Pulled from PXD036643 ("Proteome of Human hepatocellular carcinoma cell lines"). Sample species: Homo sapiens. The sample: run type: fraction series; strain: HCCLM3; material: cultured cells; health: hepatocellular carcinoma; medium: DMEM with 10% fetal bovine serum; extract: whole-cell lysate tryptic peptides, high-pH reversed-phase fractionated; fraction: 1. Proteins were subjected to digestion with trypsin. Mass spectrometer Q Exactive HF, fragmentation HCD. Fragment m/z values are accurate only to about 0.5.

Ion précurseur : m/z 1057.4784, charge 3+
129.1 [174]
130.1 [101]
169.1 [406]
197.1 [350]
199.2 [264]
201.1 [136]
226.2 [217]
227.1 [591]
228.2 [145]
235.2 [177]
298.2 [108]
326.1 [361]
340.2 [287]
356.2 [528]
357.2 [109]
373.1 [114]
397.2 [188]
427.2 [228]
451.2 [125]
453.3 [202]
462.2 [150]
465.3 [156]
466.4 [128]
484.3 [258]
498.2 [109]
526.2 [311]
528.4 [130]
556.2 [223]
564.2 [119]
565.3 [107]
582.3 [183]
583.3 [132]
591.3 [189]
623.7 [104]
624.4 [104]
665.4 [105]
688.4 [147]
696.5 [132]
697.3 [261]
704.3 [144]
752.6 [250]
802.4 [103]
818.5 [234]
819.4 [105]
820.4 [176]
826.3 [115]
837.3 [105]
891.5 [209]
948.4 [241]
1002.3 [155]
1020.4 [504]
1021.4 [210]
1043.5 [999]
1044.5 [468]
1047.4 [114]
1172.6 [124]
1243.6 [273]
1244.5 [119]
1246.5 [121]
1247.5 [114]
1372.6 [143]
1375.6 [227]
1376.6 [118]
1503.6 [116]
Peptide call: PEEAEPHTEPEEQVPVEAEPQNIEDEAK (0.99)
Mods: none; Theoretical neutral mass: 3169.4211 Da; Mass error: -2.4 ppm; Matched intensity: 53%; Cleavages seen: 17 of 27; Protein match: Aspartyl/asparaginyl beta-hydroxylase (ASPH, Q12797); Neutral mass: 3169.413 Da; Cleavage: one end was not made by the enzyme; Order not fixed by the main ion series: P1-E2, P6-T8, P10-E11, V14-V16, P20-Q21, D25-K28
Identified fragments:
129.1 [174] (y1-H2O)
130.1 [101] (none)
169.1 [406] (none)
197.1 [350] (none)
199.2 [264] (a2)
201.1 [136] (none)
226.2 [217] (none)
227.1 [591] (b2)
228.2 [145] (none)
235.2 [177] (none)
298.2 [108] (none)
326.1 [361] (none)
340.2 [287] (none)
356.2 [528] (b3)
357.2 [109] (b3 isotope)
373.1 [114] (none)
397.2 [188] (none)
427.2 [228] (b4)
451.2 [125] (none)
453.3 [202] (none)
462.2 [150] (y4)
465.3 [156] (none)
466.4 [128] (none)
484.3 [258] (none)
498.2 [109] (none)
526.2 [311] (none)
528.4 [130] (none)
556.2 [223] (b5)
564.2 [119] (none)
565.3 [107] (none)
582.3 [183] (none)
583.3 [132] (none)
591.3 [189] (y5)
623.7 [104] (none)
624.4 [104] (none)
665.4 [105] (none)
688.4 [147] (b12++)
696.5 [132] (none)
697.3 [261] (none)
704.3 [144] (y6)
752.6 [250] (b13++)
802.4 [103] (none)
818.5 [234] (y7)
819.4 [105] (y7 isotope)
820.4 [176] (none)
826.3 [115] (none)
837.3 [105] (none)
891.5 [209] (b8)
948.4 [241] (none)
1002.3 [155] (none)
1020.4 [504] (b9)
1021.4 [210] (b9 isotope)
1043.5 [999] (y9)
1044.5 [468] (y9 isotope)
1047.4 [114] (none)
1172.6 [124] (y10)
1243.6 [273] (y11)
1244.5 [119] (y11 isotope)
1246.5 [121] (b11)
1247.5 [114] (b11 isotope)
1372.6 [143] (y12)
1375.6 [227] (b12)
1376.6 [118] (b12 isotope)
1503.6 [116] (b13)